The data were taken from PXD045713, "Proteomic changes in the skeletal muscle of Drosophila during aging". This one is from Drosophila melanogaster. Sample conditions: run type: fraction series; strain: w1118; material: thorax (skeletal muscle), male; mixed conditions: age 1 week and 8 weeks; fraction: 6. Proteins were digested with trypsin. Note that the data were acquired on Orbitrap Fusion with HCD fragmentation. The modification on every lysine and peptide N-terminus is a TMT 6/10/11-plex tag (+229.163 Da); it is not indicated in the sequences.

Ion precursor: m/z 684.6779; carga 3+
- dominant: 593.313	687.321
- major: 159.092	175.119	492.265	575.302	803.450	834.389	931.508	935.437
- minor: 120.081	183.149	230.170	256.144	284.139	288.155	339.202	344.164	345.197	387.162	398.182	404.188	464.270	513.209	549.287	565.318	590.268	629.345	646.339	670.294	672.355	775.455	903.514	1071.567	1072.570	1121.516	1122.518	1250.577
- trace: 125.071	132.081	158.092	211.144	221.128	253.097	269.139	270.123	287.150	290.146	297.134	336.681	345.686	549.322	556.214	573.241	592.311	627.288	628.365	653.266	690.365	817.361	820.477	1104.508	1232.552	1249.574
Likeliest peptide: DFTPIQWTFPWNDR [0.99]
PTMs: only the fixed ones
Elemental formula: C95[13C]4H135N22[15N]O25
Intensity explained: 86%
Bond coverage: 13 of 13
Precursor neutral mass: 2051.012 Da
Stretches of unproven order: none
Annotated peaks: 175.119 y(1) | 290.146 y(2) | 404.188 y(3) | 590.268 y(4) | 687.321 y(5) | 344.164 y(5)++ | 834.389 y(6) | 935.437 y(7) | 1121.516 y(8) | 1249.574 y(9) | 345.197 b(1) | 492.265 b(2) | 593.313 b(3) | 690.365 b(4) | 803.450 b(5) | 931.508 b(6) | 158.092 y(1)-NH3 | 387.162 y(3)-NH3 | 573.241 y(4)-NH3 | 670.294 y(5)-NH3 | 817.361 y(6)-NH3 | 1232.552 y(9)-NH3 | 575.302 b(3)-H2O | 672.355 b(4)-H2O | 464.270 a(2) | 565.318 a(3) | 775.455 a(5) | 903.514 a(6) | 183.149 internal PI-CO | 211.144 internal PI | 256.144 internal PW-CO | 284.139 internal PW | 339.202 internal PIQ | 398.182 internal PWN | 513.209 internal PWND | 120.081 immonium F | 159.092 immonium W | 230.170 tag ion | 1122.518 y(8) 13C | 1250.577 y(9) 13C